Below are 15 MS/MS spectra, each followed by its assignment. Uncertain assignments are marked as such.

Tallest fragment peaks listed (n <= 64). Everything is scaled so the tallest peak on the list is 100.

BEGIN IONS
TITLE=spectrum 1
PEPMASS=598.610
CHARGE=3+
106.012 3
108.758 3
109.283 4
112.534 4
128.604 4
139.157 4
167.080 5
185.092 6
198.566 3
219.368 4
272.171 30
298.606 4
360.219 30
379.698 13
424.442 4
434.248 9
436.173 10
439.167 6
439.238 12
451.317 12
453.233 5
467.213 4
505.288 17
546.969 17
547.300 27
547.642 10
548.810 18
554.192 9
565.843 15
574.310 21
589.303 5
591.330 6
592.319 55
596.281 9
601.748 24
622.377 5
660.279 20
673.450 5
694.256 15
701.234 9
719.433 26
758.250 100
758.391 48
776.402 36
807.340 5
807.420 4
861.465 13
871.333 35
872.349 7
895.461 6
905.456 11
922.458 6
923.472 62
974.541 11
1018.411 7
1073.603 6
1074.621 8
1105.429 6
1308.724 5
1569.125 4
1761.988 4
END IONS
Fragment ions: 272.171 (y2 +PR); 439.167 (y3 +S[Phospho]); 554.192 (y4 +D); 701.234 (y5 +M[Oxidation]); 758.250 (y6 +G); 871.333 (y7 +L); 436.173 (y7++); 1018.411 (y8 +F); 1105.429 (y9 +S); 601.748 (y10++ +P); 434.248 (b1 +[iTRAQ8plex]-E); 505.288 (b2 +A); 592.319 (b3 +S); 776.402 (b5 +PS); 923.472 (b6 +F); 660.279 (y6-H3PO4); 694.256 (y6-CH4SO); 807.340 (y7-CH4SO); 596.281 (y11-H3PO4++); 574.310 (b3-H2O); 758.391 (b5-H2O); 905.456 (b6-H2O); 167.080 (internal-SP-H2O); 185.092 (internal-SP); 872.349 (y7 iso1)
Call: [iTRAQ8plex]-EASPSFLGM[Oxidation]DS[Phospho]PR
Estimated confidence: strong
Also possible: none close

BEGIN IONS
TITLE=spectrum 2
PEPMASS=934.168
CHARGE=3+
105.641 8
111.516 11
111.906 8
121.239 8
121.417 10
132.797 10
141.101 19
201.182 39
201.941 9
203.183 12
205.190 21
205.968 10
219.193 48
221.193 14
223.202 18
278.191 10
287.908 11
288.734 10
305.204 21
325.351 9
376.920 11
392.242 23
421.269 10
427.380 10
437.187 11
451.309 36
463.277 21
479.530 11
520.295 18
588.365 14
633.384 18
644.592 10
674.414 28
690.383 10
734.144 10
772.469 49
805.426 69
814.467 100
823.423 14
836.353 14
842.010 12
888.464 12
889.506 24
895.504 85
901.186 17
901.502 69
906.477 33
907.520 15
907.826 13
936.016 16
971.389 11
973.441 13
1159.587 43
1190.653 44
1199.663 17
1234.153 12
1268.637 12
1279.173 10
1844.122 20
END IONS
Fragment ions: 451.309 (y1 +K[iTRAQ8plex]); 588.365 (y2 +H); 814.467 (y4 +PE); 674.414 (y6++ +TK[iTRAQ8plex]); 772.469 (y8++ +PV); 392.242 (b1 +[iTRAQ8plex]-S); 463.277 (b2 +A); 520.295 (b3 +G); 633.384 (b4 +L); 805.426 (b6 +GD); 906.477 (b7 +T); 888.464 (b7-H2O); 1159.587 (b10-H3PO4); 901.502 (p-H3PO4+++)
Call: [iTRAQ8plex]-SAGLGDTPSS[Phospho]PVTK[iTRAQ8plex]PEHK[iTRAQ8plex]
Estimated confidence: strong
Also possible: [iTRAQ8plex]-SAGLGDTPS[Phospho]SPVTK[iTRAQ8plex]PEHK[iTRAQ8plex] - very weak
Same sequence; the site is what is uncertain.

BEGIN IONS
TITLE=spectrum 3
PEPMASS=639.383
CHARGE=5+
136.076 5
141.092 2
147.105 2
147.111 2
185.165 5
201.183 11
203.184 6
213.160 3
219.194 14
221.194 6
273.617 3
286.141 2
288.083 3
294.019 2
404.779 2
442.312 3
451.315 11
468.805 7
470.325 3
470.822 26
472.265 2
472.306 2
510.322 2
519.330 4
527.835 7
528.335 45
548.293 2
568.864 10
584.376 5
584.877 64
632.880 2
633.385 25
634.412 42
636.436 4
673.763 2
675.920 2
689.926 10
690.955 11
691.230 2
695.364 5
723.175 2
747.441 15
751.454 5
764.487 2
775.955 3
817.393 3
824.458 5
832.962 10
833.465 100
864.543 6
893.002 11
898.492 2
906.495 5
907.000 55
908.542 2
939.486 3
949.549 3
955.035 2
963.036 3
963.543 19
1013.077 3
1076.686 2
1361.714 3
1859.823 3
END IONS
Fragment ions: 451.315 (y1 +K[iTRAQ8plex]); 442.312 (y2++ +K[iTRAQ8plex]); 470.822 (y3++ +G); 528.335 (y4++ +D); 584.877 (y5++ +L); 634.412 (y6++ +V); 690.955 (y7++ +L); 764.487 (y8++ +F); 404.779 (b2++ +[iTRAQ8plex]-AK[iTRAQ8plex]); 468.805 (b3++ +Q); 519.330 (b4++ +T); 568.864 (b5++ +V); 633.385 (b6++ +E); 689.926 (b7++ +I); 747.441 (b8++ +D); 775.955 (b9++ +G); 833.465 (b10++ +D); 907.000 (b11++ +F); 963.543 (b12++ +L); 1013.077 (b13++ +V); 510.322 (b4-H2O++); 824.458 (b10-H2O++); 898.492 (b11-NH3++); 955.035 (b12-NH3++); 185.165 (internal-LV-CO); 213.160 (internal-LV); 286.141 (internal-IDG); 288.083 (internal-DGD)
Call: [iTRAQ8plex]-AK[iTRAQ8plex]QTVEIDGDFLVLDGK[iTRAQ8plex]K[iTRAQ8plex]
Estimated confidence: very strong
Also possible: none close

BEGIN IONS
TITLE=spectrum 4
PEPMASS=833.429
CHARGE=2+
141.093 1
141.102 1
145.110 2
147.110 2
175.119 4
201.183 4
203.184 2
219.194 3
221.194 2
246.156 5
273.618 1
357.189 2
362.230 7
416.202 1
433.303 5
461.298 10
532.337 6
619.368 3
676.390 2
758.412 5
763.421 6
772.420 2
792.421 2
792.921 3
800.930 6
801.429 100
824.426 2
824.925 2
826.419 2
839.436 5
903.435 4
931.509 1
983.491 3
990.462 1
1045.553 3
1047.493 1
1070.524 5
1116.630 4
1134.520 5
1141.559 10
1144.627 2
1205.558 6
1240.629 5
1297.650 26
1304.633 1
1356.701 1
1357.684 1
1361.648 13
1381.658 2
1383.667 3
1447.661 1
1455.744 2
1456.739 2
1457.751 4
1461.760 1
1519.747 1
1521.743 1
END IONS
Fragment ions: 175.119 (y1 +R); 246.156 (y2 +A); 903.435 (y8); 990.462 (y9 +S); 1047.493 (y10 +G); 1134.520 (y11 +S); 1205.558 (y12 +A); 1304.633 (y13 +V); 362.230 (b1 +[iTRAQ8plex]-G); 461.298 (b2 +V); 532.337 (b3 +A); 619.368 (b4 +S); 676.390 (b5 +G); 763.421 (b6 +S); 931.509 (b8 +PA); 1045.553 (b9 +N); 1144.627 (b10 +V); 357.189 (y3-H2O); 839.436 (y8-CH4SO); 983.491 (y10-CH4SO); 1070.524 (y11-CH4SO); 1141.559 (y12-CH4SO); 1240.629 (y13-CH4SO); 1356.701 (b12-CH4SO); 433.303 (a2); 1116.630 (a10); 801.429 (p-CH4SO++); 824.426 (p-H2O++); 824.925 (p-NH3++); 1357.684 (b12-CH4SO iso1)
Call: [iTRAQ8plex]-GVASGSPANVM[Oxidation]EAR
Estimated confidence: very strong
Also possible: none close

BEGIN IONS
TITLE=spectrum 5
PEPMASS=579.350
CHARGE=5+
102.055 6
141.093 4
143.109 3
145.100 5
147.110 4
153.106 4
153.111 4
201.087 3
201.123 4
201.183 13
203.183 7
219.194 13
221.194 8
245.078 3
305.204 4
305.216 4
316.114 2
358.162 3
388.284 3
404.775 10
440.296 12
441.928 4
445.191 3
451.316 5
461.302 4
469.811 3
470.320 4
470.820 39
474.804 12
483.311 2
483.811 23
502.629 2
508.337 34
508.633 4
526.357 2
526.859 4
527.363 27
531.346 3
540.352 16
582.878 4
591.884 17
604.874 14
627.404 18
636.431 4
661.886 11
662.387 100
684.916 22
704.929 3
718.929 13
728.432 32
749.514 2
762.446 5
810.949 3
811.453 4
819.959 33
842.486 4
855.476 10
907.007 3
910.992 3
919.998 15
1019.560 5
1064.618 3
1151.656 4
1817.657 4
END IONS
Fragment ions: 451.316 (y1 +K[iTRAQ8plex]); 508.337 (y2 +G); 470.820 (y3++ +K[iTRAQ8plex]); 527.363 (y4++ +L); 591.884 (y5++ +E); 627.404 (y6++ +A); 684.916 (y7++ +D); 728.432 (y8++ +S); 842.486 (y10++ +DL); 907.007 (y11++ +E); 404.775 (b2++ +[iTRAQ8plex]-AK[iTRAQ8plex]); 440.296 (b3++ +A); 483.811 (b4++ +S); 540.352 (b5++ +I); 604.874 (b6++ +E); 662.387 (b7++ +D); 718.929 (b8++ +L); 762.446 (b9++ +S); 819.959 (b10++ +D); 855.476 (b11++ +A); 919.998 (b12++ +E); 582.878 (y5-H2O++); 474.804 (b4-H2O++); 531.346 (b5-H2O++); 810.949 (b10-H2O++); 910.992 (b12-H2O++); 201.087 (internal-AE); 201.123 (internal-SI); 245.078 (internal-ED); 316.114 (internal-DAE); 358.162 (internal-IED); 445.191 (internal-SIED); 102.055 (E immonium); 305.216 (cleaved tag); 811.453 (b10-H2O++ iso1)
Call: [iTRAQ8plex]-AK[iTRAQ8plex]ASIEDLSDAELK[iTRAQ8plex]GK[iTRAQ8plex] via the M+1 peak
Estimated confidence: very strong
Also possible: none close

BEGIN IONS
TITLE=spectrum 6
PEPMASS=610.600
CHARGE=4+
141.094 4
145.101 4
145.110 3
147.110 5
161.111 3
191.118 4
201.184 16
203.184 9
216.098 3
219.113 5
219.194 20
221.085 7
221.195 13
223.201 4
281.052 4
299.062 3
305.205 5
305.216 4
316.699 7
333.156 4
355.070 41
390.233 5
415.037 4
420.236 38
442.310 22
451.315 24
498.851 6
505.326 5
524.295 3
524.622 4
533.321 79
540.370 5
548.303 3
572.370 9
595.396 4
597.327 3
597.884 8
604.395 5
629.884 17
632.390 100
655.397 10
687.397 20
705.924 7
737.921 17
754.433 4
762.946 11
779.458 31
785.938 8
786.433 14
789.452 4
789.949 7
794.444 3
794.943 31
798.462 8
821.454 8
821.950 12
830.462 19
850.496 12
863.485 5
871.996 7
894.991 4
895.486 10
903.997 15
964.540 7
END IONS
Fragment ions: 451.315 (y1 +K[iTRAQ8plex]); 442.310 (y2++ +K[iTRAQ8plex]); 498.851 (y3++ +I); 572.370 (y4++ +M[Oxidation]); 629.884 (y5++ +D); 687.397 (y6++ +D); 737.921 (y7++ +T); 794.943 (y8++ +N); 830.462 (y9++ +A); 903.997 (y10++ +F); 420.236 (b1 +[iTRAQ8plex]-D); 533.321 (b2 +I); 632.390 (b3 +V); 779.458 (b4 +F); 850.496 (b5 +A); 964.540 (b6 +N); 540.370 (y4-CH4SO++); 597.884 (y5-CH4SO++); 655.397 (y6-CH4SO++); 705.924 (y7-CH4SO++); 762.946 (y8-CH4SO++); 785.938 (y8-H2O++); 786.433 (y8-NH3++); 798.462 (y9-CH4SO++); 821.454 (y9-H2O++); 821.950 (y9-NH3++); 871.996 (y10-CH4SO++); 894.991 (y10-H2O++); 895.486 (y10-NH3++); 505.326 (a2); 604.395 (a3); 191.118 (internal-FA-CO); 216.098 (internal-NT); 219.113 (internal-FA); 333.156 (internal-FAN); 305.216 (cleaved tag)
Call: [iTRAQ8plex]-DIVFANTDDM[Oxidation]IK[iTRAQ8plex]K[iTRAQ8plex] via the M+1 peak
Estimated confidence: very strong
Also possible: none close

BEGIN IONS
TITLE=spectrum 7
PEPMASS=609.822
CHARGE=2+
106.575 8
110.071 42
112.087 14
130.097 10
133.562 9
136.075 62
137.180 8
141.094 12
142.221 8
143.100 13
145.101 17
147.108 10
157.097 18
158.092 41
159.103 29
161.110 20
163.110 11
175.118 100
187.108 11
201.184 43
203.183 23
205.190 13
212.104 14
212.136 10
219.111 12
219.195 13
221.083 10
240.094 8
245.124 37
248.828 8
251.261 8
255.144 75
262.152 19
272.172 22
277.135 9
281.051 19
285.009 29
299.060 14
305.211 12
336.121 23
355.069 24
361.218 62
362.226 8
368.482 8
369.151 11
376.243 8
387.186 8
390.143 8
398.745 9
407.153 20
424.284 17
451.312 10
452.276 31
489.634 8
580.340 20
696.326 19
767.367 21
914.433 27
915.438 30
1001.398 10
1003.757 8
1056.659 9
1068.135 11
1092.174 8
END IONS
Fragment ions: 175.118 (y1 +R); 262.152 (y2 +S); 361.218 (y3 +V); 696.326 (y6 +GYD); 767.367 (y7 +A); 452.276 (b1 +[iTRAQ8plex]-F); 580.340 (b3 +AG); 158.092 (y1-NH3); 245.124 (y2-NH3); 424.284 (a1); 336.121 (internal-GYD); 407.153 (internal-AGYD); 112.087 (R-NH3 immonium); 136.075 (Y immonium); 305.211 (cleaved tag); 362.226 (y3 iso1)
Call: [iTRAQ8plex]-FAGYDVSR
Estimated confidence: very strong
Also possible: none close

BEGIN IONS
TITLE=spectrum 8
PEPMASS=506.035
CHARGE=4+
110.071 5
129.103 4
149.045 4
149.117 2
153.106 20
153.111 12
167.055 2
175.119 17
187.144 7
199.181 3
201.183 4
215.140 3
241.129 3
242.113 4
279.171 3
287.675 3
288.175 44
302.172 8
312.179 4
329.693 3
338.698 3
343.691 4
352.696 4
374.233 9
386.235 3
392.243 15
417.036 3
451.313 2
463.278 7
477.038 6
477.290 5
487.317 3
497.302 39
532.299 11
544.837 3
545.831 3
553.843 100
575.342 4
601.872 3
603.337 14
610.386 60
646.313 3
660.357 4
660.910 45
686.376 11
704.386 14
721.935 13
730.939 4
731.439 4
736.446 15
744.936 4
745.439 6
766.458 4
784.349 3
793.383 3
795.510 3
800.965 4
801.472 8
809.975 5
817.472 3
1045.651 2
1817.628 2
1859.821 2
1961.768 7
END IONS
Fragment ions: 175.119 (y1 +R); 312.179 (y2 +H); 736.446 (y6); 497.302 (y8++ +TR); 553.843 (y9++ +L); 610.386 (y10++ +L); 660.910 (y11++ +T); 392.243 (b1 +[iTRAQ8plex]-S); 463.278 (b2 +A); 544.837 (y9-H2O++); 601.872 (y10-NH3++); 730.939 (y13-H3PO4++); 766.458 (y14-H3PO4++); 532.299 (b3-H3PO4); 603.337 (b4-H3PO4); 704.386 (b5-H3PO4); 784.349 (b5-H2O); 817.472 (b6-H3PO4); 187.144 (internal-TL-CO); 215.140 (internal-TL); 110.071 (H immonium); 731.439 (y13-H3PO4++ iso1)
Call: [iTRAQ8plex]-SAS[Phospho]ATLLTRPTLLHR
Estimated confidence: very strong
Also possible: none close

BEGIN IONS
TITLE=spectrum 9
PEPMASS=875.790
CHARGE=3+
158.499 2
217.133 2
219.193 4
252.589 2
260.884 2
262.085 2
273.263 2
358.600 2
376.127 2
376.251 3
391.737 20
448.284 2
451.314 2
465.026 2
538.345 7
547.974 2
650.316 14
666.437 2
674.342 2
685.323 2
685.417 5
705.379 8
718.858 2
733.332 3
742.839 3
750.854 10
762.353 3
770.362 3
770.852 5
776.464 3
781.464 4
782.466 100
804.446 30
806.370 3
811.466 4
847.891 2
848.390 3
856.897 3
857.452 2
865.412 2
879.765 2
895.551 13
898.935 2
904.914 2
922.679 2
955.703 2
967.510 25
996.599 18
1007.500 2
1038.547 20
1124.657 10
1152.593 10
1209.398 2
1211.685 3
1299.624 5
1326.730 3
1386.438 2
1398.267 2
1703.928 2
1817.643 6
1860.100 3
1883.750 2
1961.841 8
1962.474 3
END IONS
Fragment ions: 451.314 (y1 +K[iTRAQ8plex]); 538.345 (y2 +S); 685.417 (y3 +F); 782.466 (y4 +P); 391.737 (y4++); 895.551 (y5 +L); 448.284 (y5++); 996.599 (y6 +T); 1124.657 (y8 +GA); 1211.685 (y9 +S); 376.251 (b1 +[iTRAQ8plex]-A); 705.379 (b4 +NTN); 804.446 (b5 +V); 967.510 (b6 +Y); 1038.547 (b7 +A); 1152.593 (b8 +N); 1299.624 (b9 +M[Oxidation]); 776.464 (a5); 262.085 (internal-NM[Oxidation]); 376.127 (internal-NM[Oxidation]N)
Call: [iTRAQ8plex]-ANTNVYANM[Oxidation]NSGATLPFSK[iTRAQ8plex] via the M+1 peak
Estimated confidence: very strong
Also possible: none close

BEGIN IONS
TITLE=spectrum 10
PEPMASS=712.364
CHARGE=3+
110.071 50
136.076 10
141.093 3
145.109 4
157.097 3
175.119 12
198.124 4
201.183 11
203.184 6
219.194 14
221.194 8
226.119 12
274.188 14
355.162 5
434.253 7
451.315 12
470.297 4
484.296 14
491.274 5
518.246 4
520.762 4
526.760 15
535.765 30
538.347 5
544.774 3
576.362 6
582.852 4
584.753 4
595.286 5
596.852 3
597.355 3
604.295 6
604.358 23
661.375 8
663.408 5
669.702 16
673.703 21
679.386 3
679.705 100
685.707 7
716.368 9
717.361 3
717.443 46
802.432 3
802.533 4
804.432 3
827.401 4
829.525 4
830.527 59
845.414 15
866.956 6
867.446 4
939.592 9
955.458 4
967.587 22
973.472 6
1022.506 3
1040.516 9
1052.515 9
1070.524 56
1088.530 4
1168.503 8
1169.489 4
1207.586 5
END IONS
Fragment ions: 175.119 (y1 +R); 274.188 (y2 +V); 1168.503 (y10); 584.753 (y10++); 434.253 (b1 +[iTRAQ8plex]-E); 491.274 (b2 +G); 604.358 (b3 +I); 717.443 (b4 +L); 830.527 (b5 +L); 967.587 (b6 +H); 484.296 (b6++); 596.852 (b8++ +PQ); 661.375 (b9++ +E); 804.432 (b12++ +GTQ); 716.368 (y7-H3PO4); 845.414 (y8-H3PO4); 973.472 (y9-H3PO4); 1070.524 (y10-H3PO4); 535.765 (y10-H3PO4++); 1207.586 (y11-H3PO4); 604.295 (y11-H3PO4++); 802.432 (y15-H3PO4++); 576.362 (a3); 802.533 (a5); 939.592 (a6); 679.705 (p-H3PO4+++); 198.124 (internal-PQ-CO); 226.119 (internal-PQ); 355.162 (internal-PQE); 110.071 (H immonium); 597.355 (b8++ iso1); 717.361 (y7-H3PO4 iso1); 1169.489 (y10 iso1)
Call: [iTRAQ8plex]-EGILLHPQEGTQSS[Phospho]VR
Estimated confidence: weak
Also possible: [iTRAQ8plex]-EGILLHPQEGTQS[Phospho]SVR - very weak; [iTRAQ8plex]-EGILLHPQEGT[Phospho]QSSVR - very weak
Same sequence; the site is what is uncertain.

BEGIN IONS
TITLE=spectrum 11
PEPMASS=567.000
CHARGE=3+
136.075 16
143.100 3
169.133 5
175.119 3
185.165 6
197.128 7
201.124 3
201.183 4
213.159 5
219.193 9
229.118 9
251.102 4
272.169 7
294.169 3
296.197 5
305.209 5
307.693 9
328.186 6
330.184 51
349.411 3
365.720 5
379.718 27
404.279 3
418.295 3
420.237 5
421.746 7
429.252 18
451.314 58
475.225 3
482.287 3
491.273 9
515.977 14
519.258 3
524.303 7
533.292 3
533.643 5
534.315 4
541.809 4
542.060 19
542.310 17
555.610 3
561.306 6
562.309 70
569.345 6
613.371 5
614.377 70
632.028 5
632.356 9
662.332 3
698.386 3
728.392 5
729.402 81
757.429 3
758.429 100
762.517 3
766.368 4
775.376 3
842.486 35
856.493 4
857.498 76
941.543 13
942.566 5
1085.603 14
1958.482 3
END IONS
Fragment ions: 451.314 (y1 +K[iTRAQ8plex]); 614.377 (y2 +Y); 307.693 (y2++); 729.402 (y3 +D); 842.486 (y4 +I); 421.746 (y4++); 569.345 (y7++ +PVV); 420.237 (b1 +[iTRAQ8plex]-D); 491.273 (b2 +A); 562.309 (b3 +A); 758.429 (b5 +PV); 857.498 (b6 +V); 1085.603 (b8 +ID); 534.315 (a3); 169.133 (internal-PV-CO); 185.165 (internal-VI-CO); 197.128 (internal-PV); 201.124 (internal-ID-CO); 213.159 (internal-VI); 229.118 (internal-ID); 296.197 (internal-PVV); 328.186 (internal-VID); 524.303 (internal-PVVID); 136.075 (Y immonium); 305.209 (cleaved tag)
Call: [iTRAQ8plex]-DAAPVVIDYK[iTRAQ8plex]
Estimated confidence: very strong
Also possible: none close

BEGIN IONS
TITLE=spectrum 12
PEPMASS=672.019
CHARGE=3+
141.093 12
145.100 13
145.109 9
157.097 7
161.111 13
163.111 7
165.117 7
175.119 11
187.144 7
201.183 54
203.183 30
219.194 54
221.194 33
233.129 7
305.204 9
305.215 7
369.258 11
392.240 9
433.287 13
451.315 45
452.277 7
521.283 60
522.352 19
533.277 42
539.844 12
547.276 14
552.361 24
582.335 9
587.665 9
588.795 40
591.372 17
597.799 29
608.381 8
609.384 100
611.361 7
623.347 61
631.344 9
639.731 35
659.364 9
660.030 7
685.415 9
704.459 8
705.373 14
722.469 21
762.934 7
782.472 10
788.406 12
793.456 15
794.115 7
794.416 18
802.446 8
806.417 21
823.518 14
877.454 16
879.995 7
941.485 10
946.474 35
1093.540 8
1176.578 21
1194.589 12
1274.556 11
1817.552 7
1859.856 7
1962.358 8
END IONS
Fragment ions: 451.315 (y1 +K[iTRAQ8plex]); 552.361 (y2 +T); 609.384 (y3 +G); 722.469 (y4 +I); 823.518 (y5 +T); 521.283 (b2 +[iTRAQ8plex]-TD); 705.373 (b4 +PS); 806.417 (b5 +T); 877.454 (b6 +A); 591.372 (y3-H2O); 704.459 (y4-H2O); 788.406 (b5-H2O); 946.474 (b7-H3PO4); 1093.540 (b8-H3PO4); 1194.589 (b9-H3PO4); 1274.556 (b9-H2O); 305.215 (cleaved tag)
Call: [iTRAQ8plex]-TDPSTAS[Phospho]FTIGTK[iTRAQ8plex]
Estimated confidence: very strong
Also possible: none close

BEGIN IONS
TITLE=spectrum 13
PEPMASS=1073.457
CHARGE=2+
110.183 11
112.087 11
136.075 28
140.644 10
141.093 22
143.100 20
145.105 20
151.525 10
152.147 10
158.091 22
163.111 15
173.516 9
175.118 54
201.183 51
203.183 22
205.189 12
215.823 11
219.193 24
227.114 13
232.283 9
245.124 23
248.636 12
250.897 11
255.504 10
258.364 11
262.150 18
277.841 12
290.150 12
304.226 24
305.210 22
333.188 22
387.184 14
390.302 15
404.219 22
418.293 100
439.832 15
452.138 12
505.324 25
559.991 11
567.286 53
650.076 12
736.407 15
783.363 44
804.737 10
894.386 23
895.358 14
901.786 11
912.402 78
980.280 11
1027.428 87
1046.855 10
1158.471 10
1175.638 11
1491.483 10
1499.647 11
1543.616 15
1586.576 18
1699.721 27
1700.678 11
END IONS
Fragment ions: 175.118 (y1 +R); 262.150 (y2 +S); 333.188 (y3 +A); 404.219 (y4 +A); 567.286 (y5 +Y); 783.363 (y7 +SE); 912.402 (y8 +E); 1027.428 (y9 +D); 418.293 (b1 +[iTRAQ8plex]-L); 505.324 (b2 +S); 736.407 (b5 +SGS); 158.091 (y1-NH3); 245.124 (y2-NH3); 894.386 (y8-H2O); 895.358 (y8-NH3); 1543.616 (y15-H3PO4); 390.302 (a1); 112.087 (R-NH3 immonium); 136.075 (Y immonium); 305.210 (cleaved tag)
Call: [iTRAQ8plex]-LSSGSTS[Phospho]DDESEYAASR
Estimated confidence: weak
Also possible: [iTRAQ8plex]-LSSGST[Phospho]SDDESEYAASR - weak; [iTRAQ8plex]-LSSGS[Phospho]TSDDESEYAASR - very weak; [iTRAQ8plex]-LSS[Phospho]GSTSDDESEYAASR - very weak
Same sequence; the site is what is uncertain.

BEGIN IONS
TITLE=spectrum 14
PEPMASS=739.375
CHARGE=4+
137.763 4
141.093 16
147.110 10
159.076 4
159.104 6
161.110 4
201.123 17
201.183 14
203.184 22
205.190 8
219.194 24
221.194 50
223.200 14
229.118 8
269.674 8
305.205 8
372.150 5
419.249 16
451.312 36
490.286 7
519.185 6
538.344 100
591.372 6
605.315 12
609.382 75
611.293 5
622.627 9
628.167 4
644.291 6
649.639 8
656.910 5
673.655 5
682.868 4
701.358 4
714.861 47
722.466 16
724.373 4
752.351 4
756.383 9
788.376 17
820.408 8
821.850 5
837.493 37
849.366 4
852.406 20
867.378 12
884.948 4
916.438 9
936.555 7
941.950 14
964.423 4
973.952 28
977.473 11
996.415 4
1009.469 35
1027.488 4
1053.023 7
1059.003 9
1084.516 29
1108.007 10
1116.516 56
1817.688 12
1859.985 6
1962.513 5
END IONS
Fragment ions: 451.312 (y1 +K[iTRAQ8plex]); 538.344 (y2 +S); 269.674 (y2++); 609.382 (y3 +A); 722.466 (y4 +I); 837.493 (y5 +D); 936.555 (y6 +V); 419.249 (b1 +[iTRAQ8plex]-N); 490.286 (b2 +A); 605.315 (b3 +D); 752.351 (b4 +M[Oxidation]); 867.378 (b5 +D); 996.415 (b6 +E); 714.861 (b7++ +K[iTRAQ8plex]); 788.376 (b8++ +M[Oxidation]); 852.406 (b9++ +Q); 916.438 (b10++ +Q); 973.952 (b11++ +D); 1009.469 (b12++ +A); 1059.003 (b13++ +V); 1116.516 (b14++ +D); 591.372 (y3-H2O); 849.366 (b5-H2O); 1108.007 (b14-NH3++); 159.076 (internal-AS); 201.123 (internal-DI-CO); 229.118 (internal-DI); 372.150 (internal-QQD); 519.185 (internal-M[Oxidation]QQD); 305.205 (cleaved tag)
Call: [iTRAQ8plex]-NADM[Oxidation]DEK[iTRAQ8plex]M[Oxidation]QQDAVDIASK[iTRAQ8plex] via the M+1 peak
Estimated confidence: very strong
Also possible: none close

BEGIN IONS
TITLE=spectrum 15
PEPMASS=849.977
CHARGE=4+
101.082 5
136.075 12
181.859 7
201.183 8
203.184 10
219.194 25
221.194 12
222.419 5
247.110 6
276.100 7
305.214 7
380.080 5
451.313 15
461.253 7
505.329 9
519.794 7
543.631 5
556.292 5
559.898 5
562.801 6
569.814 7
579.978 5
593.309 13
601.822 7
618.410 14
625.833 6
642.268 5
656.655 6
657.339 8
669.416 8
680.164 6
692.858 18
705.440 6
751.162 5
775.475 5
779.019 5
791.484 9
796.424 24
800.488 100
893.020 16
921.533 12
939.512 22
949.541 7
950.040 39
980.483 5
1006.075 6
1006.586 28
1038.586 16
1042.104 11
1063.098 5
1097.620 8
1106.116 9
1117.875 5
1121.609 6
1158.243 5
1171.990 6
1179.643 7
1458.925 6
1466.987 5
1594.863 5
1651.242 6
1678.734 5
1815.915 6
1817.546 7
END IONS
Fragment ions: 451.313 (y1 +K[iTRAQ8plex]); 669.416 (y3 +FA); 893.020 (y10++); 921.533 (y11++ +G); 950.040 (y12++ +G); 1006.586 (y13++ +L); 1042.104 (y14++ +A); 1106.116 (y15++ +Q); 1179.643 (y16++ +M[Oxidation]); 505.329 (b2 +[iTRAQ8plex]-SL); 618.410 (b3 +L); 705.440 (b4 +S); 939.512 (b6 +SM[Oxidation]); 1038.586 (b7 +V); 1097.620 (y15-NH3++); 1121.609 (b8-CH4SO); 305.214 (cleaved tag)
Call: [iTRAQ8plex]-SLLSSM[Oxidation]VM[Oxidation]QALGGPLEETNK[iTRAQ8plex]FAK[iTRAQ8plex] via the M+1 peak
Estimated confidence: very strong
Also possible: none close

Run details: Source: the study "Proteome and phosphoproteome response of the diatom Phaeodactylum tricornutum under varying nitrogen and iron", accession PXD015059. This one is from Phaeodactylum tricornutum. For these measurements the instrument was LTQ Orbitrap Velos.